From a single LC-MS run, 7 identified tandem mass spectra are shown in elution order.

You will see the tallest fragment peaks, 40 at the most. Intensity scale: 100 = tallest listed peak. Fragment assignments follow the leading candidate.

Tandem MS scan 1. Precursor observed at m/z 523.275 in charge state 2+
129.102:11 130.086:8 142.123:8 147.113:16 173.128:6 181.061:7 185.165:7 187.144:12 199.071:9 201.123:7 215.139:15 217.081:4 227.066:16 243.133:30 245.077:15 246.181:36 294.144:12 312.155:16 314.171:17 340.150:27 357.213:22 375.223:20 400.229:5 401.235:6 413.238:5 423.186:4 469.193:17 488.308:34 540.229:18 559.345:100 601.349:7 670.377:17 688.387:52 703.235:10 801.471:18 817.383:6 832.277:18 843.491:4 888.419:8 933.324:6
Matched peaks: 147.113 -> y1, 246.181 -> y2, 375.223 -> y3, 488.308 -> y4, 559.345 -> y5, 688.387 -> y6, 801.471 -> y7, 401.235 -> y7^2+, 245.077 -> b2, 129.102 -> y1-H2O, 130.086 -> y1-NH3, 357.213 -> y3-H2O, 670.377 -> y6-H2O, 227.066 -> b2-H2O, 340.150 -> b3-H2O, 469.193 -> b4-H2O, 540.229 -> b5-H2O, 217.081 -> a2, 215.139 -> internal LE-CO, 243.133 -> internal LE, 314.171 -> internal LEA, 413.238 -> internal ALQ(deam)V
Best match: EDLEALQ(deam)VK
ID confidence: high
Bonds covered: 7 of 8
Order not shown by the fragments: E1-D2

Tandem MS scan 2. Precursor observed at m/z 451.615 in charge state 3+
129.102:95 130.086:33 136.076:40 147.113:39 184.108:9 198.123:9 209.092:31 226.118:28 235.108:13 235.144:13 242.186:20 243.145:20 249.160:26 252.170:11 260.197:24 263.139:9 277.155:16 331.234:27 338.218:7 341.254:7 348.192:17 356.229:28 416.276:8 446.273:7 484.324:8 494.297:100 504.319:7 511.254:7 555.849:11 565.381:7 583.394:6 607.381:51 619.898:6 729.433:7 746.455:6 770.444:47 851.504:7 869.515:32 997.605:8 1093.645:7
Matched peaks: 147.113 -> y1, 260.197 -> y2, 331.234 -> y3, 494.297 -> y4, 607.381 -> y5, 770.444 -> y6, 869.515 -> y7, 997.605 -> y8, 555.849 -> y9^2+, 619.898 -> y10^2+, 243.145 -> b2, 356.229 -> b3, 484.324 -> b4, 583.394 -> b5, 746.455 -> b6, 1093.645 -> b9, 129.102 -> y1-H2O, 130.086 -> y1-NH3, 242.186 -> y2-H2O, 226.118 -> b2-NH3, 338.218 -> b3-H2O, 565.381 -> b5-H2O, 729.433 -> b6-NH3, 235.108 -> internal YA, 235.144 -> internal VY-CO, 249.160 -> internal YI-CO, 263.139 -> internal VY, 277.155 -> internal YI, 341.254 -> internal IKV, 348.192 -> internal IYA, 504.319 -> internal IKVY, 511.254 -> internal YIYA, 136.076 -> immonium Y
Best match: NKIKVYIYALK
ID confidence: high
Bonds covered: 10 of 10
Order not shown by the fragments: none

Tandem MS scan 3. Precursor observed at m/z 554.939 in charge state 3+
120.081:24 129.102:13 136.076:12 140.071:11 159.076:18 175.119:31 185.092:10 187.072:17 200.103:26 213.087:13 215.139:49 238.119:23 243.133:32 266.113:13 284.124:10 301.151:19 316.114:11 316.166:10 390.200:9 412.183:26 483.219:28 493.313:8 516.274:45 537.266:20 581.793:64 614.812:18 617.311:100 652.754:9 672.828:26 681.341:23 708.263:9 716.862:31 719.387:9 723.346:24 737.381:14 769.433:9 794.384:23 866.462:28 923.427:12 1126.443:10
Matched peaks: 175.119 -> y1, 516.274 -> y8^2+, 581.793 -> y9^2+, 617.311 -> y10^2+, 681.341 -> y11^2+, 716.862 -> y12^2+, 672.828 -> y11-NH3^2+, 213.087 -> b2-H2O, 284.124 -> b3-H2O, 412.183 -> b4-H2O, 483.219 -> b5-H2O, 200.103 -> internal AQ, 301.151 -> internal TAQ
Best match: ETAQAMAQLSRWDR
ID confidence: fairly high
Bonds covered: 6 of 13
Order not shown by the fragments: E1-T2, A7-D13

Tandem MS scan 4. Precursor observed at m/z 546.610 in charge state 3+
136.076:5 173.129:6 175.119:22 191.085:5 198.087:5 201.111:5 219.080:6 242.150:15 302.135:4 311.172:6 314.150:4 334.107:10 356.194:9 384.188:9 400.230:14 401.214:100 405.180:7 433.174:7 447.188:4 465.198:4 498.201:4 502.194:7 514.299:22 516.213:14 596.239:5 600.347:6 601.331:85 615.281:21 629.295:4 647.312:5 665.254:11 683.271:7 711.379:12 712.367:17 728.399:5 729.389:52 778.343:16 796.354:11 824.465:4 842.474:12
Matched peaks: 175.119 -> y1, 401.214 -> y3, 201.111 -> y3^2+, 514.299 -> y4, 601.331 -> y5, 729.389 -> y6, 842.474 -> y7, 219.080 -> b2, 334.107 -> b3, 433.174 -> b4, 596.239 -> b5, 683.271 -> b6, 796.354 -> b7, 384.188 -> y3-NH3, 711.379 -> y6-H2O, 712.367 -> y6-NH3, 356.194 -> y6-H2O^2+, 824.465 -> y7-H2O, 665.254 -> b6-H2O, 778.343 -> b7-H2O, 191.085 -> a2, 405.180 -> a4, 242.150 -> internal LQ, 302.135 -> internal SDV, 465.198 -> internal SDVY, 136.076 -> immonium Y
Best match: MSDVYSILQSIPQ(deam)R
ID confidence: high
Bonds covered: 11 of 13
Order not shown by the fragments: M1-S2, P12-Q13

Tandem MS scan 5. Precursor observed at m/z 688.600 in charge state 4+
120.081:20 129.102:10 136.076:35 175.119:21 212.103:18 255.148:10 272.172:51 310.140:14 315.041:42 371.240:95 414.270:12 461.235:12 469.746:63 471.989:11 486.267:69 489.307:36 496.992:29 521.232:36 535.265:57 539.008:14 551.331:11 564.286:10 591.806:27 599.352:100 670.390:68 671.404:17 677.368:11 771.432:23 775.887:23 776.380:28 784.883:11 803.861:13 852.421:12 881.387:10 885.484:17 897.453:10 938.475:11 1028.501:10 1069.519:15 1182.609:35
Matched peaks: 175.119 -> y1, 272.172 -> y2, 371.240 -> y3, 486.267 -> y4, 599.352 -> y5, 670.390 -> y6, 771.432 -> y7, 885.484 -> y8, 784.883 -> y15^2+, 852.421 -> b16^2+, 255.148 -> y2-NH3, 775.887 -> y15-H2O^2+, 776.380 -> y15-NH3^2+, 1028.501 -> y19-H2O^2+, 461.235 -> b8-H2O^2+, 212.103 -> internal PGG, 310.140 -> internal PPD, 521.232 -> internal PGGPPD, 120.081 -> immonium F, 136.076 -> immonium Y
Best match: (ac)-GTNHLLFNMLPGGPPDYNTALDVPR
ID confidence: fairly high
Bonds covered: 10 of 24
Order not shown by the fragments: G1-L10, P11-D16

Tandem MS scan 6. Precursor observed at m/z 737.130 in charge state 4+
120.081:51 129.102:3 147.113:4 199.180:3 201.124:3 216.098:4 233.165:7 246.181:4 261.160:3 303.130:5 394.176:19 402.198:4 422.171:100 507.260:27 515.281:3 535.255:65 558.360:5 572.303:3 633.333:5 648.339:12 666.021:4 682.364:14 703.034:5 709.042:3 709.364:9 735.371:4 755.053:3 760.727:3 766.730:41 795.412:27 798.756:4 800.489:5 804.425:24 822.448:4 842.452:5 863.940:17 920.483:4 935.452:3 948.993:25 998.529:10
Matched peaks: 147.113 -> y1, 246.181 -> y2, 558.360 -> y5, 800.489 -> y7, 682.364 -> y11^2+, 795.412 -> y13^2+, 863.940 -> y14^2+, 920.483 -> y15^2+, 948.993 -> y16^2+, 998.529 -> y17^2+, 666.021 -> y17^3+, 766.730 -> y20^3+, 804.425 -> y21^3+, 422.171 -> b3, 535.255 -> b4, 648.339 -> b5, 735.371 -> b6, 129.102 -> y1-H2O, 394.176 -> a3, 507.260 -> a4, 201.124 -> internal LS, 216.098 -> internal SQ, 233.165 -> internal FL-CO, 261.160 -> internal FL, 303.130 -> internal SSQ, 402.198 -> internal SSQV, 120.081 -> immonium F
Best match: (pyro)-QYFLLSSQVGLHPEYREDLEALQVK
ID confidence: high
Bonds covered: 14 of 24
Order not shown by the fragments: Q1-F3, S7-Q8, P13-E14, Y15-D18, L19-E20, A21-Q23

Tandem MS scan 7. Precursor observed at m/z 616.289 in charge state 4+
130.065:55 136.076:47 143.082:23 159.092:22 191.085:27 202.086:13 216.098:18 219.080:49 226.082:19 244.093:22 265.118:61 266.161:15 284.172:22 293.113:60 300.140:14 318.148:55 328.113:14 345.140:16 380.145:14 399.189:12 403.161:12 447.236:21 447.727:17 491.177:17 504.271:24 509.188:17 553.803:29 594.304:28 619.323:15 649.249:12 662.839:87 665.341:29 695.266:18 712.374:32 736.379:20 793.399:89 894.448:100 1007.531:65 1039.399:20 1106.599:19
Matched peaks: 284.172 -> y2, 447.236 -> y3, 594.304 -> y4, 665.341 -> y5, 736.379 -> y6, 793.399 -> y7, 894.448 -> y8, 447.727 -> y8^2+, 1007.531 -> y9, 504.271 -> y9^2+, 1106.599 -> y10, 553.803 -> y10^2+, 619.323 -> y11^2+, 662.839 -> y12^2+, 712.374 -> y13^2+, 293.113 -> b2, 380.145 -> b3, 509.188 -> b4, 695.266 -> b5, 1039.399 -> b8, 266.161 -> y2-H2O, 491.177 -> b4-H2O, 265.118 -> a2, 143.082 -> internal AA, 191.085 -> internal SM-CO, 216.098 -> internal TN, 219.080 -> internal SM, 226.082 -> internal NE-H2O, 244.093 -> internal NE, 300.140 -> internal VSM-H2O, 318.148 -> internal VSM, 345.140 -> internal TNE, 403.161 -> internal SEW, 136.076 -> immonium Y, 159.092 -> immonium W
Best match: YESEWTNEVSMVLTGAAFYHK
ID confidence: high
Bonds covered: 16 of 20
Order not shown by the fragments: Y1-E2, T6-E8, H20-K21

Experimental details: The origin of the sample is Homo sapiens. enzyme=trypsin. Frag. method: HCD.